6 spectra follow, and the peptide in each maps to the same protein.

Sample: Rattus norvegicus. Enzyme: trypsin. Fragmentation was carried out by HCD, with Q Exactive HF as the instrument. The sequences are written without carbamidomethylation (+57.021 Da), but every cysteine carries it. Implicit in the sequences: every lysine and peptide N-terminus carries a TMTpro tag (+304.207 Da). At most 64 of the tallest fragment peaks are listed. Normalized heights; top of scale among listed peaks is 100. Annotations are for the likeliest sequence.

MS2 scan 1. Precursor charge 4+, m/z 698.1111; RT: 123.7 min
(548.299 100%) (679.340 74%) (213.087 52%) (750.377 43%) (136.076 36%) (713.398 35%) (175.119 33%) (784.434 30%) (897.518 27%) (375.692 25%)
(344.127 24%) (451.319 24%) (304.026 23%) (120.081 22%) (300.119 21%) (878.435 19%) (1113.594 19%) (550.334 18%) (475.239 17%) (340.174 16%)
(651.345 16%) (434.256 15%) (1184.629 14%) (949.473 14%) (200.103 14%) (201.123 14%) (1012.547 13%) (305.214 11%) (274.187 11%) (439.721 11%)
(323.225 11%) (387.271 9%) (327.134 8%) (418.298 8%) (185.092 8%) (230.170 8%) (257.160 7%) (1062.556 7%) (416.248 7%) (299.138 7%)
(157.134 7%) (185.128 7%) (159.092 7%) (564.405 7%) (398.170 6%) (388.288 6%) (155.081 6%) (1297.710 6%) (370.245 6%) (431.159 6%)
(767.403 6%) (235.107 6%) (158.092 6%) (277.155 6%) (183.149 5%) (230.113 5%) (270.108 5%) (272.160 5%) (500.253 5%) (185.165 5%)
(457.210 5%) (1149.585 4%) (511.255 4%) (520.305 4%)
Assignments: y1 175.119 | y2 274.187 | y3 387.271 | y4 550.334 | y5 713.398 | y6 784.434 | y7 897.518 | y8 1012.547 | y9 1113.594 | y10 1184.629 | y11 1297.710 | b1 434.256 | b2 548.299 | b3 679.340 | b4 750.377 | b5 878.435 | b6 949.473 | b7 1062.556 | b8 1149.585 | y1-NH3 158.092 | y2-NH3 257.160 | y3-NH3 370.245 | y6-NH3 767.403 | a2 520.305 | a3 651.345 | AL-CO internal 157.134 | SP internal 185.092 | AL internal 185.128 | AQ internal 200.103 | LS internal 201.123 | PD internal 213.087 | AY internal 235.107 | ALS internal 272.160 | YL internal 277.155 | YY-CO internal 299.138 | SPD internal 300.119 | YY internal 327.134 | PDM internal 344.127 | AYY internal 398.170 | SPDM internal 431.159 | PDML internal 457.210 | LAYY internal 511.255 | immonium Y 136.076 | cleaved tag 305.214
Best match: ENMAQALSPDMLATDLAYYLVR
Probability correct: 99%

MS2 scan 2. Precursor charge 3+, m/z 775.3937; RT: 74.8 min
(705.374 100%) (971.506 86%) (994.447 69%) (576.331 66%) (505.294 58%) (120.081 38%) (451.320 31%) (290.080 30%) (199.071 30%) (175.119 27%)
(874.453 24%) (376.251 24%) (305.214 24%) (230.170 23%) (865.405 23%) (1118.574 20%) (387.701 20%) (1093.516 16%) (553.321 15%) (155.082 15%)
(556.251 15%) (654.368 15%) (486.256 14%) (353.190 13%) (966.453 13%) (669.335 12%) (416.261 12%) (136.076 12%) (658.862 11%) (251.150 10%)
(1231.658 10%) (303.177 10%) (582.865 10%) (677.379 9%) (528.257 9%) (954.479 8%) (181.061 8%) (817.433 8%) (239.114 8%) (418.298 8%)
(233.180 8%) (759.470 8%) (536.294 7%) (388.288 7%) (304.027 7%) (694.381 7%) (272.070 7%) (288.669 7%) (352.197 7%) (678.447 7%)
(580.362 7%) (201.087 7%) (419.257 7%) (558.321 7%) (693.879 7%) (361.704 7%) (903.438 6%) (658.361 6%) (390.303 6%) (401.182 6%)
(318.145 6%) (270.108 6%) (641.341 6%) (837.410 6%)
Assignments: y1 175.119 | y2 303.177 | y3 416.261 | y4 553.321 | y5 654.368 | y6 817.433 | y7 874.453 | y8 971.506 | y8^2 486.256 | y9 1118.574 | y10 1231.658 | b1 376.251 | b2 505.294 | b3 576.331 | b4 705.374 | b5 865.405 | b6 994.447 | b7 1093.516 | y4-NH3 536.294 | y8-NH3 954.479 | y16-NH3^2 966.453 | b3-H2O 558.321 | a4 677.379 | a5 837.410 | PG internal 155.082 | EA internal 201.087 | TH internal 239.114 | HL internal 251.150 | EC-H2O internal 272.070 | EC internal 290.080 | PGY internal 318.145 | THL internal 352.197 | PGYTH internal 556.251 | PGYTHL internal 669.335 | immonium F 120.081 | immonium Y 136.076 | cleaved tag 305.214
Best match: AEAECEVLFPGYTHLQR
Probability correct: 99%

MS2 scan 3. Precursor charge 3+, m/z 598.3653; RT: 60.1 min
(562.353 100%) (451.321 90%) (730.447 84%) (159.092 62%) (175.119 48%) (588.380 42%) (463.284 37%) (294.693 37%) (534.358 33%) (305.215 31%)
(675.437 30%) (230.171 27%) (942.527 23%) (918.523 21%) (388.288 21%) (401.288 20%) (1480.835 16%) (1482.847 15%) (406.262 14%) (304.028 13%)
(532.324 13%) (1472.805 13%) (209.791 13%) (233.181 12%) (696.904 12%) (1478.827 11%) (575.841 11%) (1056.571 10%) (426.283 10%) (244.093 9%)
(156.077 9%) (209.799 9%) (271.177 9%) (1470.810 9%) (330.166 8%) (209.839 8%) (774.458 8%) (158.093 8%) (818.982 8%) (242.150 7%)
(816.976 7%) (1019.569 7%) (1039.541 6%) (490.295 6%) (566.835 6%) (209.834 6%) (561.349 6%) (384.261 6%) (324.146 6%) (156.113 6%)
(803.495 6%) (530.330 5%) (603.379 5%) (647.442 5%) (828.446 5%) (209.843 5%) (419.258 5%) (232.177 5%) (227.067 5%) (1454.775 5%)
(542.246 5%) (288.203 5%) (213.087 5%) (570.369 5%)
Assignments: y1 175.119 | y2 288.203 | y3 401.288 | y4 530.330 | y6 730.447 | y8 942.527 | y9 1056.571 | b2^2 426.283 | b4^2 532.324 | b5^2 575.841 | b7^2 696.904 | y1-NH3 158.093 | y2-NH3 271.177 | y3-NH3 384.261 | y7-NH3 828.446 | y9-NH3 1039.541 | b5-H2O^2 566.835 | SLE internal 330.166 | PDSLE internal 542.246 | cleaved tag 305.215
Best match: KNPDSLELIR
Probability correct: 99%
Likely co-fragmented peptide: TGVIQDTWHK (3+), giving y1 451.321 | b2 463.284 | b3 562.353 | y2 588.380 | b4 675.437 | y3 774.458 | b5 803.495 | b6 918.523 | b7 1019.569

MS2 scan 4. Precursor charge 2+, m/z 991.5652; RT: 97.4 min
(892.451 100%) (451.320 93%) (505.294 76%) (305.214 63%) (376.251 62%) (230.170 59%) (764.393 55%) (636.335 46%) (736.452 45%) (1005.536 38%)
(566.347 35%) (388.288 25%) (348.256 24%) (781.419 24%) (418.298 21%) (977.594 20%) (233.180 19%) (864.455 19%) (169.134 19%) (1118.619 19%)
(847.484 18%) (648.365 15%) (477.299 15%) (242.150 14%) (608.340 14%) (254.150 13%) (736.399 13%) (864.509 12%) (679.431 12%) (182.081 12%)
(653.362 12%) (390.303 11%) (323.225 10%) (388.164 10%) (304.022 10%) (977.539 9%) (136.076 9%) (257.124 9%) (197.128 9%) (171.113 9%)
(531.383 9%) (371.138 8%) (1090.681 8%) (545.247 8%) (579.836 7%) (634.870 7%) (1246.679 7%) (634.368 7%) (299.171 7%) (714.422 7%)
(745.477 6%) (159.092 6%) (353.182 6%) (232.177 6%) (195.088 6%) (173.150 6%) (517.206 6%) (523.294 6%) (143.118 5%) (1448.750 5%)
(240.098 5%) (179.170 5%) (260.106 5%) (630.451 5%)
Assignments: y1 451.320 | y2 566.347 | y3 679.431 | y4 736.452 | y5 864.509 | y6 977.594 | y7 1090.681 | b1 376.251 | b2 505.294 | b3 636.335 | b4 764.393 | b5 892.451 | b6 1005.536 | b7 1118.619 | b8 1246.679 | y5-NH3 847.484 | a1 348.256 | a2 477.299 | a3 608.340 | a4 736.399 | a5 864.455 | a6 977.539 | GL-CO internal 143.118 | GL internal 171.113 | QI internal 242.150 | QQ internal 257.124 | MQ internal 260.106 | LQG internal 299.171 | MQQ internal 388.164 | EMQQ internal 517.206 | cleaved tag 305.214
Best match: AEMQQILQGLDK
Probability correct: 99%

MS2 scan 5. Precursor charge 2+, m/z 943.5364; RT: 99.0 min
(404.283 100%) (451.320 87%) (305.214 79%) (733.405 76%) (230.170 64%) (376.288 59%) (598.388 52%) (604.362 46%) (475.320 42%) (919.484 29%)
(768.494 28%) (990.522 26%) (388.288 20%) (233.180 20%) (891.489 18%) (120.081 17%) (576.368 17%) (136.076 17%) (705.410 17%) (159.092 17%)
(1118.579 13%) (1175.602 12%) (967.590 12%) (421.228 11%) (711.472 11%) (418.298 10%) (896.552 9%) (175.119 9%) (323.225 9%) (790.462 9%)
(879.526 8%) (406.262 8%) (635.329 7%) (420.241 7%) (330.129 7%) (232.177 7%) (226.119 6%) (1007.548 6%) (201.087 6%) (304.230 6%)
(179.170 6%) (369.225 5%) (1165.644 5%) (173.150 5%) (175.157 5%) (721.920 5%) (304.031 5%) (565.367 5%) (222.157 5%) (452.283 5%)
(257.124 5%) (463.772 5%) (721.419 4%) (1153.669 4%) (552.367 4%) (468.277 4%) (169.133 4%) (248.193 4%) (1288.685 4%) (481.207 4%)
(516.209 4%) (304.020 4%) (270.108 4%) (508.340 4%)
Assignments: y1 451.320 | y2 598.388 | y3 711.472 | y4 768.494 | y5 896.552 | y6 967.590 | y7 1153.669 | b1 404.283 | b2 475.320 | b3 604.362 | b4 733.405 | b5 919.484 | b6 990.522 | b7 1118.579 | b8 1175.602 | b9 1288.685 | y5-NH3 879.526 | a1 376.288 | a3 576.368 | a4 705.410 | a5 891.489 | AE internal 201.087 | AQG internal 257.124 | AEE internal 330.129 | AEEW internal 516.209 | immonium F 120.081 | immonium W 159.092 | cleaved tag 305.214
Best match: VAEEWAQGIFK
Probability correct: 99%

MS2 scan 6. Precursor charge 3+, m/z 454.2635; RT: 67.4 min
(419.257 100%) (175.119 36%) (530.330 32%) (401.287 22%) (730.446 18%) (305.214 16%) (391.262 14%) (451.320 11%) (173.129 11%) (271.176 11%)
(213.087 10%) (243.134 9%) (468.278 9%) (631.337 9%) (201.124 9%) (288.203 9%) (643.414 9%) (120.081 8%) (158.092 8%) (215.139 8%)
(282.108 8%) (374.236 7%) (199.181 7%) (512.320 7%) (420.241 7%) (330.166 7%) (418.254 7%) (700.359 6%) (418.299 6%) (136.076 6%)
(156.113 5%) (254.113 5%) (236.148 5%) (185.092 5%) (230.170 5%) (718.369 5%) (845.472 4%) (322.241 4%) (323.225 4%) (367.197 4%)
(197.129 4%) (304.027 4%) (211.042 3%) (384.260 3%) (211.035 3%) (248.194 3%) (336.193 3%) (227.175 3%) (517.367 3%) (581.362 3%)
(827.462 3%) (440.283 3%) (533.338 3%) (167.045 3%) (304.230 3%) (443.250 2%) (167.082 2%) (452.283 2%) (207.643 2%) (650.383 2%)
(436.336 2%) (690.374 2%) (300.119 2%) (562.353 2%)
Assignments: y1 175.119 | y2 288.203 | y3 401.287 | y4 530.330 | y5 643.414 | y6 730.446 | y7 845.472 | b1 419.257 | b3 631.337 | b4 718.369 | y1-NH3 158.092 | y2-NH3 271.176 | y3-NH3 384.260 | y4-H2O 512.320 | y7-H2O 827.462 | b4-H2O 700.359 | a1 391.262 | a4 690.374 | SL-CO internal 173.129 | PD-CO internal 185.092 | LI-CO internal 199.181 | SL internal 201.124 | PD internal 213.087 | LE-CO internal 215.139 | LI internal 227.175 | LE internal 243.134 | PDS-H2O internal 282.108 | PDS internal 300.119 | SLE internal 330.166 | SLEL internal 443.250 | cleaved tag 305.214
Best match: NPDSLELIR
Probability correct: 99%

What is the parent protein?
Argininosuccinate lyase (Asl, P20673).

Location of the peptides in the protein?
AEMQQILQGLDK (58-69), VAEEWAQGIFK (70-80), AEAECEVLFPGYTHLQR (147-163), KNPDSLELIR (288-297), NPDSLELIR (289-297), ENMAQALSPDMLATDLAYYLVR (358-379).

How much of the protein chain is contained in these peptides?
Sequence coverage is 16% (72 of 461 residues).